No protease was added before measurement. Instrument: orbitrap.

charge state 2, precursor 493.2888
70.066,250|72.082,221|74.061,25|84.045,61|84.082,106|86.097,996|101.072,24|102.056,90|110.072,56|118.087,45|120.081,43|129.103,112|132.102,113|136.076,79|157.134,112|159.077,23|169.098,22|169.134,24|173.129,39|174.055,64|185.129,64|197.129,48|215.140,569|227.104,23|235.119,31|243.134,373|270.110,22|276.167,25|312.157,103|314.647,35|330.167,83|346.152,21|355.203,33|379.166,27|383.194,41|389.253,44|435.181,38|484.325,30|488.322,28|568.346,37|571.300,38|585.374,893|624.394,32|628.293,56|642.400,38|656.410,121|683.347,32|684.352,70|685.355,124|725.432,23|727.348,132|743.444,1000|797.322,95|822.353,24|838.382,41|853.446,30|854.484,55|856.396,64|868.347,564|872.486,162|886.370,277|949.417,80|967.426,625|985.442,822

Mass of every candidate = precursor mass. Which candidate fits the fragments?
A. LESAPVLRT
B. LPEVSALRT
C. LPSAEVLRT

A (LESAPVLRT).

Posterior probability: 0.99
Fragment annotation:
276.17,y2
389.25,y3
488.32,y4
585.37,y5
656.41,y6
743.44,y7
872.49,y8
243.13,b2
330.17,b3
102.06,y1-H2O
568.35,y5-NH3
725.43,y7-H2O
854.48,y8-H2O
312.16,b3-H2O
383.19,b4-H2O
215.14,a2
159.08,int. SA
169.10,int. AP
169.13,int. PV-CO
197.13,int. PV
70.07,immonium P
72.08,immonium V
74.06,immonium T
84.05,immonium E-H2O
86.10,immonium L/I